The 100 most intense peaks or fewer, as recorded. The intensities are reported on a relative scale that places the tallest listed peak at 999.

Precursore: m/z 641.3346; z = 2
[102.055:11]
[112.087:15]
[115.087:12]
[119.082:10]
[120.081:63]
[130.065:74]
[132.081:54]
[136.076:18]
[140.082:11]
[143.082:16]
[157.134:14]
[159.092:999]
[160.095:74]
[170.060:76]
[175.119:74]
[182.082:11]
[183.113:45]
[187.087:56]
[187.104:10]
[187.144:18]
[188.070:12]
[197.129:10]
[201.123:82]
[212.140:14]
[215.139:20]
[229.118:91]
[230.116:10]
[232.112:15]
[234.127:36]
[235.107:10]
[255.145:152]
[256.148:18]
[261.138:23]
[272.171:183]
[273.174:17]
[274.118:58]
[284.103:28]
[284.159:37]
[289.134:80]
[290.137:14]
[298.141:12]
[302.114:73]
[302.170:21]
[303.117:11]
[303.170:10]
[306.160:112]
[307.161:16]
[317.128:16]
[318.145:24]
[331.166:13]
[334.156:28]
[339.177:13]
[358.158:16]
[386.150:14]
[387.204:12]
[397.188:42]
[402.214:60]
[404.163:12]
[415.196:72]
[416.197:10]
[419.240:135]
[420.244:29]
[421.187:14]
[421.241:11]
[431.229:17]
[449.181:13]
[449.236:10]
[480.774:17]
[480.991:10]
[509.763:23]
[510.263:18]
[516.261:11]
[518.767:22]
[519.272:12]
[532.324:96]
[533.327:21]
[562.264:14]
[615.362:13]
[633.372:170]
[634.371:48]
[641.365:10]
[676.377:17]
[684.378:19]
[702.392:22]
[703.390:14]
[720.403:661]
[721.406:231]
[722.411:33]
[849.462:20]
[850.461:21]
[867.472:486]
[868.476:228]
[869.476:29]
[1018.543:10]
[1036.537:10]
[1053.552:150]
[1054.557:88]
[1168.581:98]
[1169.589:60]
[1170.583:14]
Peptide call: LDWFSTLFPR
Confidence: high, 99%
Elemental formula: C63H88N14O15
Monoisotopic mass: 1280.6554 Da
Precursor error: -0.6 ppm
Explained intensity: 84%
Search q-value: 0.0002
Precursor neutral mass: 1280.655 Da
Assigned peaks: {"159.092": "imm W", "720.403": "y6", "867.472": "y7", "721.406": "y6 13C", "868.476": "y7 13C", "272.171": "y2", "633.372": "y5", "255.145": "y2-NH3", "1053.552": "y8", "419.240": "y3", "306.160": "internal-WF-CO", "1168.581": "y9", "532.324": "y4", "229.118": "b2", "1054.557": "y8 13C", "201.123": "a2", "175.119": "y1", "160.095": "imm W 13C", "302.114": "internal-DW", "415.196": "b3", "120.081": "imm F", "1169.589": "y9 13C", "402.214": "y3-NH3", "274.118": "internal-DW-CO", "634.371": "y5 13C", "397.188": "b3-H2O", "284.159": "internal-STL-H2O", "722.411": "y6 13C2", "420.244": "y3 13C", "869.476": "y7 13C2", "334.156": "internal-WF", "702.392": "y6-H2O", "518.767": "y8-NH3²⁺", "533.327": "y4 13C", "302.170": "internal-STL", "850.461": "y7-H2O 13C", "215.139": "internal-TL", "849.462": "y7-H2O", "256.148": "y2-NH3 13C", "187.144": "internal-TL-CO", "273.174": "y2 13C", "307.161": "internal-WF-CO 13C", "112.087": "imm R-NH3", "703.390": "y6-H2O 13C", "1170.583": "y9 13C2", "562.264": "b4", "421.187": "internal-WFS", "449.181": "internal-DWF", "615.362": "y5-H2O", "519.272": "y8-NH3²⁺ 13C", "387.204": "a3", "303.117": "internal-DW 13C", "197.129": "internal-TL-H2O", "416.197": "b3 13C", "449.236": "internal-FSTL", "235.107": "internal-FS"}

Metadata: Organism of origin: Drosophila melanogaster. Protease used: trypsin. Recorded with HCD fragmentation (instrument: Q Exactive).